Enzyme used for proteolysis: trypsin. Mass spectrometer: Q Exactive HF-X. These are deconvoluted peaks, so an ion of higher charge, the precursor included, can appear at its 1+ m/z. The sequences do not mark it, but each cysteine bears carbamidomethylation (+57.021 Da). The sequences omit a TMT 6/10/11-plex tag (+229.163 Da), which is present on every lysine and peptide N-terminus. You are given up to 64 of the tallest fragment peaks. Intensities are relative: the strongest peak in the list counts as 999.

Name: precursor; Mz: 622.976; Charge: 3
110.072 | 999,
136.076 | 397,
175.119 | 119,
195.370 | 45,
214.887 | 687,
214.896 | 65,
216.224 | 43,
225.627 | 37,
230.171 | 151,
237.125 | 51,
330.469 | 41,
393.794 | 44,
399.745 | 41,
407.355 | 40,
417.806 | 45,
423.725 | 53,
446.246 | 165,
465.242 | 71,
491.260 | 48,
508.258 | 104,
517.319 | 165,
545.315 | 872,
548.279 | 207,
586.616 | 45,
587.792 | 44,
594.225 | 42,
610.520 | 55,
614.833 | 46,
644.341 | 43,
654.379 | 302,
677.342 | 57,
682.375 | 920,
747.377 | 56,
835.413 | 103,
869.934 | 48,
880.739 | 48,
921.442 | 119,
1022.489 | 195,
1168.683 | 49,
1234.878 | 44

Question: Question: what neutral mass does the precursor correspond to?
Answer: The calculation (m/z − 1.00728) × 3 returns 1865.906 Da.

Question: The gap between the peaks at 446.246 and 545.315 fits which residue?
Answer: The spacing comes out at 99.069. That corresponds to valine (V), residue mass 99.068.

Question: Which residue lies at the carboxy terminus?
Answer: Arginine, symbol R.

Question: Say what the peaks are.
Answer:
y1 +R	175.12
y5	491.26
y6 +G	548.28
y8 +AQ	747.38
y10 +SS	921.44
y11 +T	1022.49
b2 +ES	446.25
b3 +V	545.32
b4 +H	682.38
y5-H2O++	237.13
b7-H2O++	508.26
a3	517.32
a4	654.38
Imm-H	110.07
Imm-Y	136.08
tag ion	230.17

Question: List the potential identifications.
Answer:
1. ESVHYTSSAQGGASTR: firm, 99%

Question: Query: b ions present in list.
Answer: b2, b3 and b4.

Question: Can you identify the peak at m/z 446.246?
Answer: It is b2 at m/z 446.246: the first 2 residues (ES), charge 1+.